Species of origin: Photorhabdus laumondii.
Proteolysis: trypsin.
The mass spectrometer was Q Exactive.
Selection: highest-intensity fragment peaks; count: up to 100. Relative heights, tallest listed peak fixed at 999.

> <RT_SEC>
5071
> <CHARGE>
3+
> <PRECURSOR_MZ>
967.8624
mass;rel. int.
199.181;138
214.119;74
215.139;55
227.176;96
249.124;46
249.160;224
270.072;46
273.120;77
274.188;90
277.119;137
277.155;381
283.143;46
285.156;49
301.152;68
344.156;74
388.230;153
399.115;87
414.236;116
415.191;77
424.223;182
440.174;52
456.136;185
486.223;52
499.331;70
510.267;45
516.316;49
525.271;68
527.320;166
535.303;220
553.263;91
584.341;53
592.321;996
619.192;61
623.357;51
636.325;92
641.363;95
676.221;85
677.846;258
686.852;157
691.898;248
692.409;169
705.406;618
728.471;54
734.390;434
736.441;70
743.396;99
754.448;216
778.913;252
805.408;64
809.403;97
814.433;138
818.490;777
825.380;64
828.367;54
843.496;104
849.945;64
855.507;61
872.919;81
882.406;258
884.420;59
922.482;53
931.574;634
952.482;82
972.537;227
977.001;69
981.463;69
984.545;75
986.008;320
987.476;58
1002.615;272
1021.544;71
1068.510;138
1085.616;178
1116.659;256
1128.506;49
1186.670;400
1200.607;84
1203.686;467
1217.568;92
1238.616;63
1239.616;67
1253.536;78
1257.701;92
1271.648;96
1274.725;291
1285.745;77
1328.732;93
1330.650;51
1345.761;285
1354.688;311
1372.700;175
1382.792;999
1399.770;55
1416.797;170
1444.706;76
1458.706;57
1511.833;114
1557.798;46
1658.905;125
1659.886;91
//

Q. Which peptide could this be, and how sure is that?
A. IIGSGVGGITETDATLAAASNAIILGFNVR
P(correct): 0.99

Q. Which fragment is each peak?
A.
199.181	a2
214.119	internal-NV
215.139	internal-IT
227.176	b2
273.120	internal-ASN
274.188	y2
301.152	internal-GSGV
344.156	internal-AASN
388.230	y3
499.331	a6
527.320	b6
535.303	y4
584.341	b7
592.321	y5
623.357	b8-H2O
641.363	b8
705.406	y6
736.441	b9-H2O
754.448	b9
818.490	y7
931.574	y8
984.545	b11
1002.615	y9
1116.659	y10
1186.670	y11-NH3
1200.607	b13
1203.686	y11
1257.701	y12-NH3
1271.648	b14
1274.725	y12
1328.732	y13-NH3
1345.761	y13
1354.688	b15-H2O
1372.700	b15
1399.770	y14-NH3
1416.797	y14

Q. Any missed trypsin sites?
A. Missed cleavages: none.

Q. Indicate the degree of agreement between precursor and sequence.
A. The m/z should be 967.8609 in theory, so the error is +1.6 ppm.